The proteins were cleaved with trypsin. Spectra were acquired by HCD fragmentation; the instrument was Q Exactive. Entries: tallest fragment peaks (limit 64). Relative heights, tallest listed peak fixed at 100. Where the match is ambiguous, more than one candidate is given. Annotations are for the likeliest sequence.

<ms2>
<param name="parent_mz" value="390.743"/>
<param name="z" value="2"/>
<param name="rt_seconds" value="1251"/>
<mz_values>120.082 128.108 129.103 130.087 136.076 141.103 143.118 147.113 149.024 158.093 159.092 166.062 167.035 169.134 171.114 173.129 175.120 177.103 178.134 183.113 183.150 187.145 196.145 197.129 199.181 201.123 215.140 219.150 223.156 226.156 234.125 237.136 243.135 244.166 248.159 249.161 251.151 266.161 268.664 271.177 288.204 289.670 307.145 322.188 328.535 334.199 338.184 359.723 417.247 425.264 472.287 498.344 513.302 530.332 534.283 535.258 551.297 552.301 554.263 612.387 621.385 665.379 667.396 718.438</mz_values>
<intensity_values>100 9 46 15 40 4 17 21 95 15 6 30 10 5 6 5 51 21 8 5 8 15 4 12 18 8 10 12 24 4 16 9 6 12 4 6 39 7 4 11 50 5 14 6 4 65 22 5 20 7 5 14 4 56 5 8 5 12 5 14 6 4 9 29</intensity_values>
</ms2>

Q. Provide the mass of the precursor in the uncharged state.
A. It is 779.471 Da, since (m/z − 1.00728) × 2 gives that value.

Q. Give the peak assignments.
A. y(6)^2 = 334.199, y(5) = 530.332, y(1)-H2O = 129.103, b(2) = 251.151, a(2) = 223.156, y(1) = 147.113, y(1)-NH3 = 130.087, y(2) = 244.166, y(6) = 667.396, b(3) = 322.188, y(2)-H2O = 226.156, y(5)-NH3 = 513.302

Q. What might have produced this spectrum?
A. LHASKPK [highly likely, 90%]